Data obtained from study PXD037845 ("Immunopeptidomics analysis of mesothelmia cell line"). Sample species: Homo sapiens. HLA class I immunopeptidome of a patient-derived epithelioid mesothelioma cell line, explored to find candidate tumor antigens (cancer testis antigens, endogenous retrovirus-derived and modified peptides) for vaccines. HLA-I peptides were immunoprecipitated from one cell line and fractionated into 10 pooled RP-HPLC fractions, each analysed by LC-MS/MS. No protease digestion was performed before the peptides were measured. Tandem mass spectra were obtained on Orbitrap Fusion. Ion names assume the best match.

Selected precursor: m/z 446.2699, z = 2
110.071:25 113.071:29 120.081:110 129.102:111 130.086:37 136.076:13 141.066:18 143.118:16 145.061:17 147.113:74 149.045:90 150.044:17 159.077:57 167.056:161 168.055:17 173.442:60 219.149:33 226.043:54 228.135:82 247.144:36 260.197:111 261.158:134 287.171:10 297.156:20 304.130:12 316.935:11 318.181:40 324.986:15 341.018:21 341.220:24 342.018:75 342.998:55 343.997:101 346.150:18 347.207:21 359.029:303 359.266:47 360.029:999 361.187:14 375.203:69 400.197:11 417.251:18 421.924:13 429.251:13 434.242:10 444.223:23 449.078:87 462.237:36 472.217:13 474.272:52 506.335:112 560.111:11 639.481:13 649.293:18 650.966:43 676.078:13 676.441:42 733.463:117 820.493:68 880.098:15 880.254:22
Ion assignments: y1 +K at 147.113 | y2 +L at 260.197 | y3 +V at 359.266 | y4 +F at 506.335 | y6 +GI at 676.441 | y7 +G at 733.463 | y8 +S at 820.493 | b2 +AS at 159.077 | y1-H2O at 129.102 | y1-NH3 at 130.086 | b2-H2O at 141.066 | int. GGI at 228.135 | int. GIF at 318.181 | int. GGIF at 375.203 | int. GIFV at 417.251 | imm. F at 120.081
Peptide candidates:
  ASGGIFVLK (prob. 99%)
Modified residues: none; Formula: C42H70N10O11; Mass error: +3.0 ppm; Cleavages seen: 7 of 8; Protein: Nuclear pore complex protein Nup160 (NUP160, Q12769)